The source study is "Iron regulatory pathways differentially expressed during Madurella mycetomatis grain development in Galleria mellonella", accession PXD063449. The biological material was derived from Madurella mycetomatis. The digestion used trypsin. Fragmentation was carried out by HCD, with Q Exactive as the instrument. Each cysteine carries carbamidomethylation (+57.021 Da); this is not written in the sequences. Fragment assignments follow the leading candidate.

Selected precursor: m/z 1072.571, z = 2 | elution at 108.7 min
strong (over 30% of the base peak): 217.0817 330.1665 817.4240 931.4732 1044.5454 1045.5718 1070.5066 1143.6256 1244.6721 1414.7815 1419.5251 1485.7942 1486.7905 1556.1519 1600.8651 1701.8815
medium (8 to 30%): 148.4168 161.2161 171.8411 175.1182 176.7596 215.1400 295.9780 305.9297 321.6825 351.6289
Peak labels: 175.12 -> y1 +R; 817.42 -> y6; 931.47 -> y7 +N; 1044.55 -> y8 +L; 1143.63 -> y9 +V; 1244.67 -> y10 +T; 1414.78 -> y12 +GL; 1485.79 -> y13 +A; 1600.87 -> y14 +D; 1701.88 -> y15 +T; 217.08 -> b2 +TD; 330.17 -> b3 +L; 215.14 -> int LT; 1486.79 -> y13 isotope
Hits:
* TDLLTDAGLTVLNNWLQTR - 99%
PTMs: none
Chemical formula: C94H154N26O31
Share of listed intensity explained: 73%
Bonds covered: 12 of 18
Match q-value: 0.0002
Protein: Elongation factor 1-beta (MMYC01_202552, A0A175W804)
Location: 4-22
Species: Madurella mycetomatis
Precursor neutral mass: 2143.127 Da
Stretches of unproven order: T1-D2, G8-L9, N14-T18